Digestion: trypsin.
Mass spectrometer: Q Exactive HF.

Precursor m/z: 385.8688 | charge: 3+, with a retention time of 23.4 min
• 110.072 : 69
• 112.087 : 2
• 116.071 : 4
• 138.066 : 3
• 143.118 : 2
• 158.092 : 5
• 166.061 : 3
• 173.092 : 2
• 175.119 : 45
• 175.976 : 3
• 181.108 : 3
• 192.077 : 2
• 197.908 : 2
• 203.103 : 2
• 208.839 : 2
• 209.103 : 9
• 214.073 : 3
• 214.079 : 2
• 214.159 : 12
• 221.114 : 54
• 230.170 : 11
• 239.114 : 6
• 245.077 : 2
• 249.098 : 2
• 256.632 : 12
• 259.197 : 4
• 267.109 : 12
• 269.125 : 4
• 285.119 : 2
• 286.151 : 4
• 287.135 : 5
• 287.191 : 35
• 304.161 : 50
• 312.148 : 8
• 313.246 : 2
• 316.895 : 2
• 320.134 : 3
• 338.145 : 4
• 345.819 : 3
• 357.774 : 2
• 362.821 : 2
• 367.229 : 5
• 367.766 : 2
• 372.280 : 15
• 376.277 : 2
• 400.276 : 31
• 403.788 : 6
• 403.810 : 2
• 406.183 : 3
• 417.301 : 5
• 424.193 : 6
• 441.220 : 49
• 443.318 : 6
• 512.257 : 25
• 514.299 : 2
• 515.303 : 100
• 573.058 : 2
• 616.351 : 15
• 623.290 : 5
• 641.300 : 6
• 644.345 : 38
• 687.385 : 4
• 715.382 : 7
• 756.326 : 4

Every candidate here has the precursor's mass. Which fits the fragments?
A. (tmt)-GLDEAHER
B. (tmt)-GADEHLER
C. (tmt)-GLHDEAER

Best fit: A
Per candidate, the matched b and y ions number 13 for A, 3 for B and 5 for C.

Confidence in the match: confident, 99%
What each peak is:
175.119: y1
304.161: y2
441.220: y3
221.114: y3^2
512.257: y4
256.632: y4^2
641.300: y5
756.326: y6
287.191: b1
400.276: b2
515.303: b3
644.345: b4
715.382: b5
158.092: y1-NH3
286.151: y2-H2O
287.135: y2-NH3
424.193: y3-NH3
623.290: y5-H2O
312.148: y5-H2O^2
259.197: a1
372.280: a2
616.351: a4
687.385: a5
181.108: int AH-CO
209.103: int AH
239.114: int HE-CO
245.077: int DE
249.098: int HE-H2O
267.109: int HE
320.134: int EAH-H2O
338.145: int EAH
110.072: Imm-H
112.087: Imm-R-NH3
230.170: whole tag